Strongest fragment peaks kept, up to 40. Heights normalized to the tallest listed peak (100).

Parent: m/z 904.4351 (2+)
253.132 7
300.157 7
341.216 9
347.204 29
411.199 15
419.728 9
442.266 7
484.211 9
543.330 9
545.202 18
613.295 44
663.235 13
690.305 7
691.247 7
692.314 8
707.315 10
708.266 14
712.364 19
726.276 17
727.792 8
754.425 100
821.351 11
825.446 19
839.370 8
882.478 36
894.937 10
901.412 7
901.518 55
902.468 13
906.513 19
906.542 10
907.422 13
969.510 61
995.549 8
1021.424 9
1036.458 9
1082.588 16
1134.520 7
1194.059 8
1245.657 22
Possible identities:
1. ESMNTYLSQPNPVTAR | probable
Monoisotopic mass: 1806.8570 Da
Matched intensity: 47%
Backbone bonds with an ion: 7 of 15
Labelled peaks:
253.132 7 ?
300.157 7 ?
341.216 9 ?
347.204 29 y3
411.199 15 ?
419.728 9 ?
442.266 7 ?
484.211 9 ?
543.330 9 y5
545.202 18 b5-H2O
613.295 44 ?
663.235 13 ?
690.305 7 ?
691.247 7 ?
692.314 8 ?
707.315 10 ?
708.266 14 b6-H2O
712.364 19 ?
726.276 17 b6
727.792 8 ?
754.425 100 y7
821.351 11 b7-H2O
825.446 19 ?
839.370 8 ?
882.478 36 y8
894.937 10 ?
901.412 7 ?
901.518 55 ?
902.468 13 ?
906.513 19 ?
906.542 10 ?
907.422 13 ?
969.510 61 y9
995.549 8 ?
1021.424 9 ?
1036.458 9 ?
1082.588 16 y10
1134.520 7 ?
1194.059 8 ?
1245.657 22 y11

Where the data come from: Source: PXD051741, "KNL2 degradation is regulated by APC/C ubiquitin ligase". The sample is from Arabidopsis thaliana. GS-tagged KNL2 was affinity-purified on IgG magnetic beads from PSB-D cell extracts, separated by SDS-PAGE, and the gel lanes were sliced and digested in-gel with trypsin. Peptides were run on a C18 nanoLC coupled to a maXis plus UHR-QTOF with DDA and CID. The enzyme used for digestion was trypsin. MS used: maXis.